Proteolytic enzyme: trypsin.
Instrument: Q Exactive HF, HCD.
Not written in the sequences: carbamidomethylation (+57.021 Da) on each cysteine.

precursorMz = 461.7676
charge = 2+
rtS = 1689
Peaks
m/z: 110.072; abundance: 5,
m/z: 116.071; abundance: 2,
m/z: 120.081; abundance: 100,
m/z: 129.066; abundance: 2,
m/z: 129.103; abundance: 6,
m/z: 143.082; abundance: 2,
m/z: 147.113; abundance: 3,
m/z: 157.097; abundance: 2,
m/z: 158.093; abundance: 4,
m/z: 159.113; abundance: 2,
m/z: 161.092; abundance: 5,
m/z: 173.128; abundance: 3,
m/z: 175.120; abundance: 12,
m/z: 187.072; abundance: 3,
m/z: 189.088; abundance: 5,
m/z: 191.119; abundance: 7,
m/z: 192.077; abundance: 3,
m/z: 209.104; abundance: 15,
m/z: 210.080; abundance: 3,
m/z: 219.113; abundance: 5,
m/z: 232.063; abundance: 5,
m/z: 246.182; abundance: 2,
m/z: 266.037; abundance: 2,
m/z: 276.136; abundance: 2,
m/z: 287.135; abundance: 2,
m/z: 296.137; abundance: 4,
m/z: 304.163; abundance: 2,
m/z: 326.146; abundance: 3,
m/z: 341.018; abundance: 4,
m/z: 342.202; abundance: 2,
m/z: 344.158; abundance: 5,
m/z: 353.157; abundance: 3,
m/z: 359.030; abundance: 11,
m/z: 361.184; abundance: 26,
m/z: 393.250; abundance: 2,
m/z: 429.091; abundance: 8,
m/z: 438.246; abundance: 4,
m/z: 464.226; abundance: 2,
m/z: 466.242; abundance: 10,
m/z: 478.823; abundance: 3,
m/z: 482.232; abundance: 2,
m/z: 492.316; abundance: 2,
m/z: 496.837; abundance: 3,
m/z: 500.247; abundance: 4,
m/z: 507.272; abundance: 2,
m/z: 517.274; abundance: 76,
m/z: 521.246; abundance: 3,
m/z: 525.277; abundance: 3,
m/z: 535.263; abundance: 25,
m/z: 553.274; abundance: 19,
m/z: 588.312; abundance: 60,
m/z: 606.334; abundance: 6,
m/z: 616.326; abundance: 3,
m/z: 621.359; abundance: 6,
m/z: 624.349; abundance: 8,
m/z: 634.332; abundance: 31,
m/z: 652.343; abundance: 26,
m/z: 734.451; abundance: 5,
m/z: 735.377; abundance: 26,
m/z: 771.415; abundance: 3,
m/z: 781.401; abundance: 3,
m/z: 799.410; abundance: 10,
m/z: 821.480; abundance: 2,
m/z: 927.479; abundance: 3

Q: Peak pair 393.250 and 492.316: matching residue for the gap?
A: The spacing comes out at 99.066. That corresponds to valine (V), residue mass 99.068.

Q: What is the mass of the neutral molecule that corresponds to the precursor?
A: The neutral mass is 921.521 Da, from (m/z − 1.00728) × 2.

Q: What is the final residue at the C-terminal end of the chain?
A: Residue: lysine (K).

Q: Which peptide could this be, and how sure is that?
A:
  TSIEVFVK 0.99

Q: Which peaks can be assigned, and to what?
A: y(1) at 147.113, y(2) at 246.182, y(3) at 393.250, y(4) at 492.316, y(5) at 621.359, y(6) at 734.451, y(7) at 821.480, b(2) at 189.088, y(1)-18 at 129.103, a(2) at 161.092, int(IEV) at 342.202, immonium F at 120.081

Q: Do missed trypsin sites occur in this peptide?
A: No, none.